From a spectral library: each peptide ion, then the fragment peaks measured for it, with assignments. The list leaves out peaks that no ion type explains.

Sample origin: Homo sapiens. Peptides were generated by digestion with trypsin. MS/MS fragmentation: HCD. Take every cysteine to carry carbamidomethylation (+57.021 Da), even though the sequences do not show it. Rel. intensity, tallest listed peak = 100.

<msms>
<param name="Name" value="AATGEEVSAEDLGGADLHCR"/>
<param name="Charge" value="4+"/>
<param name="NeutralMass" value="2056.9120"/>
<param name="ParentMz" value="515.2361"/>
<moz>101.072 102.055 110.072 115.087 129.066 131.082 141.066 143.082 159.077 173.093 175.119 187.072 201.088 201.124 227.067 229.117 244.128 245.077 288.119 293.152 301.113 316.115 335.150 350.664 403.147 412.181 414.694 417.162 443.204 472.208 499.746 541.224 557.261 559.237 585.294 612.775 621.782 640.294 657.294 700.320 771.357 828.374 885.402 998.477</moz>
<h>12 42 15 23 7 22 8 15 29 14 39 14 17 35 9 9 8 16 16 12 7 21 23 8 9 11 22 9 100 33 27 16 26 15 26 16 14 12 10 22 9 15 48 9</h>
<ion>"internal GA-CO" "imm. E" "imm. H" "a2" "internal GA" "internal TG-CO" "internal TG-H2O" "b2" "internal TG" "internal AT" "y1" "internal GE" "internal AE" "internal EV-CO" "internal ED-H2O" "internal EV" "b3" "internal ED" "internal TGE" "y4++" "internal GGAD" "internal GEE" "y2" "y5++" "internal SAED" "b5-H2O" "y7++" "internal TGEE" "y8++" "y3" "y9++" "b6-H2O" "y10++" "b6" "y4" "y11-H2O++" "y11++" "b7-H2O" "y12++" "y5" "y6" "y7" "y8" "y9"</ion>
</msms>
Match probability: 0.99

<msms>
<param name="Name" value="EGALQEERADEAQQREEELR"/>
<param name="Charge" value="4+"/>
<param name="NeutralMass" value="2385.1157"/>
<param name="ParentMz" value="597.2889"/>
<moz>101.072 102.056 169.061 175.119 187.072 258.109 288.204 353.183 543.938 546.290 579.799 586.952 593.026 629.966 644.320 672.652 701.834 710.351 734.025 737.349 753.033</moz>
<h>6 8 7 20 10 6 28 11 10 13 12 30 17 79 16 100 5 44 12 6 10</h>
<ion>"imm. Q" "a1" "b2-H2O" "y1" "b2" "b3" "y2" "b4-H2O" "y13+++" "y4" "y9++" "y14+++" "precursor-NH3++++" "y15+++" "y10++" "y16+++" "y11++" "y17+++" "y18+++" "y12++" "y19+++"</ion>
</msms>
Match probability: 0.99

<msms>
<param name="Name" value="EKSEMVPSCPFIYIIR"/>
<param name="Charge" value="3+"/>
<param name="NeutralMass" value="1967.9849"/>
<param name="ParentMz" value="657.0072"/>
<moz>104.054 120.082 133.044 136.077 157.098 167.083 175.120 185.093 217.083 217.136 240.136 245.130 327.114 345.125 348.123 358.216 401.289 447.194 461.284 541.305 564.354 587.251 605.260 633.348 633.846 677.440 686.322 704.332 824.510 921.562 1030.435 1048.450 1081.593 1168.622</moz>
<h>7 14 28 8 7 4 9 10 4 21 8 17 17 8 8 6 9 7 17 7 45 4 6 10 11 35 23 26 20 100 4 8 7 7</h>
<ion>"imm. M" "imm. F" "imm. C(cam)" "imm. Y" "internal PS-CO" "internal PS-H2O" "y1" "internal PS" "internal SE" "internal PF-CO" "b2-H2O" "internal PF" "internal PSC-H2O" "internal PSC" "internal SEM" "internal PFI" "y3" "internal SEMV" "y7++" "y8++" "y4" "b5-H2O" "b5" "y10++" "y10++ iso1" "y5" "b6-H2O" "b6" "y6" "y7" "b9-H2O" "b9" "y8" "y9"</ion>
</msms>
Match probability: 0.99

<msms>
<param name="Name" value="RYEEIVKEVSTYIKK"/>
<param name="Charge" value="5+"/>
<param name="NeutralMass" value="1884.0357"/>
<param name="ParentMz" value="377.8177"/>
<moz>102.056 112.088 129.103 130.087 136.077 147.114 228.172 237.124 242.188 257.200 265.120 275.209 276.183 292.179 320.174 326.707 357.215 365.888 370.223 388.294 398.911 421.222 436.605 449.217 475.276 484.279 548.329 550.265 551.358 560.250 578.261 597.864 652.405 739.439 838.511 967.550</moz>
<h>58 11 100 8 48 16 8 5 7 5 5 22 6 29 79 8 9 5 11 20 16 20 5 47 10 5 16 11 24 8 34 7 15 21 6 11</h>
<ion>"imm. E" "imm. R-NH3" "y1-H2O" "y1-NH3" "imm. Y" "y1" "internal VK" "internal TY-CO" "internal IK" "y2-H2O" "internal TY" "y2" "y4++" "a2" "b2" "y5++" "internal VKE" "y9+++" "y6++" "y3" "y10+++" "a3" "y11+++" "b3" "y8-H2O++" "y8++" "y9++" "a4" "y4" "b4-H2O" "b4" "y10++" "y5" "y6" "y7" "y8"</ion>
</msms>
Match probability: 0.99

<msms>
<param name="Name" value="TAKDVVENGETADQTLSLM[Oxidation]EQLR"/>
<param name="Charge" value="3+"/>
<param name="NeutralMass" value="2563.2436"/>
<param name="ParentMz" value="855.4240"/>
<moz>173.092 175.120 229.119 244.093 288.206 416.218 515.285 545.307 614.354 628.341 692.344 741.434 805.421 828.458 892.456 1005.551</moz>
<h>9 20 10 12 11 15 19 41 21 15 58 34 22 96 100 22</h>
<ion>"b2" "y1" "internal VE" "internal EN" "y2" "b4" "b5" "y4" "b6" "y5-CH4SO" "y5" "y6-CH4SO" "y6" "y7-CH4SO" "y7" "y8"</ion>
</msms>
Match probability: 0.99